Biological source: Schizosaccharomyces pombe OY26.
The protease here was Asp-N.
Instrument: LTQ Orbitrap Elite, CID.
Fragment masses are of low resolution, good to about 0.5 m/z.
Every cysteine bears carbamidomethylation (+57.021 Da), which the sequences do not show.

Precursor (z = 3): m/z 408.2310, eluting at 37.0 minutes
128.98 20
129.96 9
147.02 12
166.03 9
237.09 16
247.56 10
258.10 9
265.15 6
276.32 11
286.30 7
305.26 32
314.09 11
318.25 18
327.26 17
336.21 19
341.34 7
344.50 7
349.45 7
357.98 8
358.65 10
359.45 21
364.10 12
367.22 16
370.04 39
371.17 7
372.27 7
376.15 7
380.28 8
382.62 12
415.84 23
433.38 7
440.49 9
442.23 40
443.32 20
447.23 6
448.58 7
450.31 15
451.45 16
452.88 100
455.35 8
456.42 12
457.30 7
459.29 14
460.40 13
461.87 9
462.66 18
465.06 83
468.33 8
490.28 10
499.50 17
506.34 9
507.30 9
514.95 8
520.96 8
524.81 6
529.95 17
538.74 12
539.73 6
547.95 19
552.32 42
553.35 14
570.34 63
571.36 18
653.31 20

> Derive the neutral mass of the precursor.
1221.671 Da, obtained as 3 × (m/z − 1.00728).

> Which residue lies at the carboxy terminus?
Lysine, i.e. K.

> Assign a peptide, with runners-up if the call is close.
DRVAKTYLEK (0.99)

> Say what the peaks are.
ion	m/z
b5	570.34
y4	552.32
b4	442.23
y9^3+	370.04
y5	653.31
b6^2+	336.21
b5 isotope	571.36
y5^2+ or b6-H2O^2+	327.26
y4 isotope	553.35
b9^2+	538.74
y1	147.02
y2	276.32
y2-H2O	258.10
y3-NH3	372.27

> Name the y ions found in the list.
y1, y2, y4, y5 and y9.

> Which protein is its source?
Diphthine methyl ester synthase (dph5, O74898), residues 274 to 283.

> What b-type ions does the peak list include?
b4, b5, b6 and b9.

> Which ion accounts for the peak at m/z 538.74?
The identity of the m/z 538.74 peak is b9^2+: the first 9 residues (DRVAKTYLE), charge 2+.